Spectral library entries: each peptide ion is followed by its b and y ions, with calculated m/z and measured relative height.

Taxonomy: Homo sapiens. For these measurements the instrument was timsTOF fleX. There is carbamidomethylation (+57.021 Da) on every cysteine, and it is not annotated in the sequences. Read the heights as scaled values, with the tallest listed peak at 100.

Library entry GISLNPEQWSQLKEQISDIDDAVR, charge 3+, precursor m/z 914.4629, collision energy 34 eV
mz:890.421 ab:32 (y8)
mz:926.484 ab:81 (b16^2)
mz:951.981 ab:83 (y16^2)
mz:1003.505 ab:36 (y9)
mz:1016.011 ab:100 (y17^2)
mz:1027.513 ab:86 (b18^2)
mz:1129.058 ab:65 (y19^2)
mz:1131.564 ab:32 (y10)
mz:1186.080 ab:62 (y20^2)

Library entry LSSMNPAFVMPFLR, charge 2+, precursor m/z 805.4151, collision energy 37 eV
mz:533.239 ab:68 (b5)
mz:630.292 ab:47 (b6)
mz:909.502 ab:35 (y7)
mz:980.539 ab:67 (y8)
mz:1077.591 ab:100 (y9)
mz:1409.707 ab:15 (y12)

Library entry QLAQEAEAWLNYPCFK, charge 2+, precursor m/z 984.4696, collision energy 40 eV
mz:841.405 ab:100 (b8)
mz:941.455 ab:59 (y7)
mz:1027.484 ab:40 (b9)
mz:1127.534 ab:30 (y8)
mz:1140.568 ab:14 (b10)
mz:1198.571 ab:31 (y9)

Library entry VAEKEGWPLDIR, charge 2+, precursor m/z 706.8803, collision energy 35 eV
mz:614.314 ab:68 (b6)
mz:799.446 ab:11 (y6)
mz:800.394 ab:26 (b7)
mz:856.468 ab:53 (y7)
mz:985.510 ab:100 (y8)
mz:1010.531 ab:26 (b9)
mz:1113.605 ab:56 (y9)
mz:1125.557 ab:32 (b10)

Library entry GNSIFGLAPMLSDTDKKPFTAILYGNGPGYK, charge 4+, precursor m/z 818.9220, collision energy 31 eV
mz:934.999 ab:97 (y17^2)
mz:968.484 ab:100 (y9)
mz:988.492 ab:17 (b10)
mz:1086.552 ab:36 (y20^2)
mz:1152.605 ab:44 (y11)
mz:1209.641 ab:38 (b23^2)

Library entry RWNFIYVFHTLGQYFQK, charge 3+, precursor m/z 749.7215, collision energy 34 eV
mz:717.383 ab:11 (b5)
mz:880.446 ab:46 (b6)
mz:883.467 ab:54 (y7)
mz:895.967 ab:48 (y14^2)
mz:913.462 ab:86 (b14^2)
mz:979.515 ab:57 (b7)
mz:984.515 ab:29 (y8)
mz:986.996 ab:100 (b15^2)
mz:1046.028 ab:89 (y16^2)
mz:1051.026 ab:55 (b16^2)
mz:1126.583 ab:54 (b8)

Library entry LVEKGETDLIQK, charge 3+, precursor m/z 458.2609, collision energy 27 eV
mz:846.457 ab:15 (y7)
mz:872.436 ab:17 (b8)
mz:903.478 ab:45 (y8)
mz:985.520 ab:58 (b9)
mz:1031.573 ab:100 (y9)

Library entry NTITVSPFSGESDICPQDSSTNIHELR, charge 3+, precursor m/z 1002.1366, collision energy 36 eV
mz:882.479 ab:38 (y7)
mz:936.431 ab:79 (y16^2)
mz:947.483 ab:53 (b9)
mz:1004.505 ab:100 (b10)
mz:1029.463 ab:76 (y18^2)
mz:1072.979 ab:61 (y19^2)
mz:1195.040 ab:44 (y21^2)